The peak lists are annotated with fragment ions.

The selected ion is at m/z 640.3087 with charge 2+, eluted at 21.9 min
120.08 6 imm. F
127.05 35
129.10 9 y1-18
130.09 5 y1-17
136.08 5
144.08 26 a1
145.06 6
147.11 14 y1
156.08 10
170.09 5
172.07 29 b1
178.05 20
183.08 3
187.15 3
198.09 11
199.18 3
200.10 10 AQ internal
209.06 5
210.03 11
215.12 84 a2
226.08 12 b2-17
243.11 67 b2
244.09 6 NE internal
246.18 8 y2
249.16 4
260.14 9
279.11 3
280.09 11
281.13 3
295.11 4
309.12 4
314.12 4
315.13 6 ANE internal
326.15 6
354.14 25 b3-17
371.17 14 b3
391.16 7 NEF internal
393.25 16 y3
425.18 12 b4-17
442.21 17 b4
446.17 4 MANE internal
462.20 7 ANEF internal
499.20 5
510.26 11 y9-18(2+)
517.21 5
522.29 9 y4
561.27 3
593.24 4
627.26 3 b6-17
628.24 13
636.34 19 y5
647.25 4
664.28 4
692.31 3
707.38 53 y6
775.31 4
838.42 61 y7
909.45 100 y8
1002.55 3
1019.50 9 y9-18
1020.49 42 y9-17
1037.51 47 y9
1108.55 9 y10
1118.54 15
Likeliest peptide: (cam)-NAQAMANEFVK
Est. probability: 55%
Precursor neutral mass: 1278.603 Da

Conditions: The analysed material came from Candidatus Kuenenia stuttgartensis. Conditions of this sample: run type: fraction series; strain: CSTR1; material: cell extract; extract: size exclusion fraction F18 (0.5 mL); fraction: F18. Protease: trypsin. Setup: Orbitrap Fusion, HCD.